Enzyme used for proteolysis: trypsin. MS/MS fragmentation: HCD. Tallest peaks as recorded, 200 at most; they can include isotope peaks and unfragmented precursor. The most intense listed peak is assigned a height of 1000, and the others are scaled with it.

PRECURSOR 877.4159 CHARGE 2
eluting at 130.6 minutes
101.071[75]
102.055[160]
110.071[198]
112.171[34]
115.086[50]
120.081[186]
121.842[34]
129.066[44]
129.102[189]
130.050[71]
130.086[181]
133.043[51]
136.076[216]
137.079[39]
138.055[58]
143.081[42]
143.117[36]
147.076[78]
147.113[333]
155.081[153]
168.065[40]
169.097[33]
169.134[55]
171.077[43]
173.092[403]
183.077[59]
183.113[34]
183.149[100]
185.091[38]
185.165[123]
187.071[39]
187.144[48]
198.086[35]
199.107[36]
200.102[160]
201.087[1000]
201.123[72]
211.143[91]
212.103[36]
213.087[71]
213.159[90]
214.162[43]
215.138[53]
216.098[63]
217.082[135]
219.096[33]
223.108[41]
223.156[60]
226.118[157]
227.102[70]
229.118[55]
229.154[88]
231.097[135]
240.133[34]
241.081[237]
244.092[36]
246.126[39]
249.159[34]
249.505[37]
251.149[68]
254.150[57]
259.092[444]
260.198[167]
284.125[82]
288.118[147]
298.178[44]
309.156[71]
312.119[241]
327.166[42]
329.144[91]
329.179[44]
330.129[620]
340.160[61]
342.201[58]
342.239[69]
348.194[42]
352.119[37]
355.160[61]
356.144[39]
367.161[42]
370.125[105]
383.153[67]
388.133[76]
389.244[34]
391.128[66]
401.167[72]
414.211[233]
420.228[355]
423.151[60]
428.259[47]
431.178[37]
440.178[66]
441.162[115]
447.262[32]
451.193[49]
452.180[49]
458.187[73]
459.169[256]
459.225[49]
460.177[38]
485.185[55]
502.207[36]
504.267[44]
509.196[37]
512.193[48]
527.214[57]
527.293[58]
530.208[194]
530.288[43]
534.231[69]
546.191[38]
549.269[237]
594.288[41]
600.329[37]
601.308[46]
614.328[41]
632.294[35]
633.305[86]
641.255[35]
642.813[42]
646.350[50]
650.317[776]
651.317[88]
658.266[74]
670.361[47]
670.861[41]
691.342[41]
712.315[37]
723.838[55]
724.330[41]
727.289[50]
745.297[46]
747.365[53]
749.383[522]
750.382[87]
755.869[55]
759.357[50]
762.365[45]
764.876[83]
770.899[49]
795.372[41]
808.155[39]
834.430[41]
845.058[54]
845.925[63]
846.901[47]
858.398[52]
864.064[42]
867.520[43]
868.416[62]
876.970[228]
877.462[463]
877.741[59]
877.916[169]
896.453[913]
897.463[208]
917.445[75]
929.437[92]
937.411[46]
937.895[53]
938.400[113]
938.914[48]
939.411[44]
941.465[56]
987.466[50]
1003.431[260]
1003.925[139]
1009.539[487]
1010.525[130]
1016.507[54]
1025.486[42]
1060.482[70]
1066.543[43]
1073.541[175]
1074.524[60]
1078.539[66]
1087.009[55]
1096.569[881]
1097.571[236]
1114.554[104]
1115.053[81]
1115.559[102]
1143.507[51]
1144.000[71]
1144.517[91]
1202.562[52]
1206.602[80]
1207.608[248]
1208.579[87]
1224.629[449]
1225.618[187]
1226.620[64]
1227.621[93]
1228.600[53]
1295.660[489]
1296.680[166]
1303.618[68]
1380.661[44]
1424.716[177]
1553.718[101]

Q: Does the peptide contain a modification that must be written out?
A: Yes. To be listed: carbamidomethylation on C13.

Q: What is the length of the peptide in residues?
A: 15 residues.

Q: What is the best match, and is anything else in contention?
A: {"AEEEAQSLFVTEC[Carbamidomethyl]IK": "99%"}

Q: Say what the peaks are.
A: [(101.07, "Q immonium"), (102.06, "E immonium"), (120.08, "F immonium"), (129.10, "y1-H2O"), (130.09, "y1-NH3"), (133.04, "C(cam) immonium"), (147.11, "y1"), (173.09, "a2"), (183.08, "b2-H2O"), (183.11, "internal SL-H2O"), (198.09, "internal QS-H2O"), (200.10, "internal AQ"), (201.09, "b2"), (201.12, "internal SL"), (213.09, "internal TE-H2O"), (216.10, "internal QS"), (231.10, "internal TE"), (241.08, "internal EE-H2O"), (259.09, "internal EE"), (260.20, "y2"), (312.12, "b3-H2O"), (329.14, "internal EAQ"), (329.18, "internal QSL"), (330.13, "b3"), (348.19, "internal SLF"), (370.13, "internal EEE-H2O"), (388.13, "internal EEE"), (391.13, "internal TEC[Carbamidomethyl]"), (420.23, "y3"), (431.18, "a4"), (441.16, "b4-H2O"), (447.26, "internal SLFV"), (458.19, "internal EEAQ"), (459.17, "b4"), (460.18, "b4+i"), (512.19, "b5-H2O"), (530.21, "b5"), (549.27, "y4"), (650.32, "y5"), (651.32, "y5+i"), (658.27, "b6"), (727.29, "b7-H2O"), (745.30, "b7"), (749.38, "y6"), (750.38, "y6+i"), (868.42, "precursor-H2O(2+)"), (896.45, "y7"), (897.46, "y7+i"), (1009.54, "y8"), (1096.57, "y9"), (1097.57, "y9+i"), (1207.61, "y10-NH3"), (1224.63, "y10"), (1295.66, "y11"), (1424.72, "y12")]

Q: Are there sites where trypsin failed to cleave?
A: Missed sites: 0.

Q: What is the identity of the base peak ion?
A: The annotation at m/z 201.087 is b2, which stands for the first 2 residues (AE), charge 1+.

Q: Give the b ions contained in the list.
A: b2, b3, b4, b5, b6 and b7.

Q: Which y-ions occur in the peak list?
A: y1, y2, y3, y4, y5, y6, y7, y8, y9, y10, y11 and y12.